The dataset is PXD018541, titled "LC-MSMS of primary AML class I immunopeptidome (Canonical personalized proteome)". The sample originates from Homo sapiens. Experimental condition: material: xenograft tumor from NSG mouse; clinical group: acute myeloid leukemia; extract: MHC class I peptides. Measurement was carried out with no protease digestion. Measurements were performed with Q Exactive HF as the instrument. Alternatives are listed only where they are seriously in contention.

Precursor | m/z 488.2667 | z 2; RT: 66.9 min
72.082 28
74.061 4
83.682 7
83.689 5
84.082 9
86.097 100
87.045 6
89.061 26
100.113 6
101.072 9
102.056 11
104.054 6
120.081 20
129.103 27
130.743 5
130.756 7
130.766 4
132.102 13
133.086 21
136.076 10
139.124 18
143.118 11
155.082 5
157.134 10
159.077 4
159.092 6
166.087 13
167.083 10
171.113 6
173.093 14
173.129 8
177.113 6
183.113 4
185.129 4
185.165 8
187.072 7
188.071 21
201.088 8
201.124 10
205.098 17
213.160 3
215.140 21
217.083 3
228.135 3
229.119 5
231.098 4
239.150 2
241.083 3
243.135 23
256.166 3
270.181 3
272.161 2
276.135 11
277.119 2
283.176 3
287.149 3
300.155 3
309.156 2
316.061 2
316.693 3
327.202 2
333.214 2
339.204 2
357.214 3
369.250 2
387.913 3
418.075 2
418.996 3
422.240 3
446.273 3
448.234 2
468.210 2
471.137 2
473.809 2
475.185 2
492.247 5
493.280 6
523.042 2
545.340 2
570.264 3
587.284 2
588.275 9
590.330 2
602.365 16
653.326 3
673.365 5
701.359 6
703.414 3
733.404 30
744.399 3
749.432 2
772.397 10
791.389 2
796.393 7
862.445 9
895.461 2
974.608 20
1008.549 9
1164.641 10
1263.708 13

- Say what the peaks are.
  132.102: y1 +L, 446.273: y4 +RTG, 545.340: y5 +V, 602.365: y6 +G, 733.404: y7 +M, 862.445: y8 +E, 243.135: b2 +IE, 171.113: y2-H2O, 272.161: y3-H2O, 215.140: a2, 72.082: imm. V, 74.061: imm. T, 86.097: imm. L/I, 102.056: imm. E, 104.054: imm. M

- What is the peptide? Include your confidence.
  1) IEMGVRTGL - 0.99

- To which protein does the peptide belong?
  Probable E3 ubiquitin-protein ligase HERC1 (HERC1, Q15751), residues 158 to 166.

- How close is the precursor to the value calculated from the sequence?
  The calculated m/z is 488.2682, so the error is -3.1 ppm.

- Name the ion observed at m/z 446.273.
  You are looking at y4 at m/z 446.273, which corresponds to the last 4 residues (RTGL), charge 1+.

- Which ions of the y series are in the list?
  y1, y4, y5, y6, y7 and y8.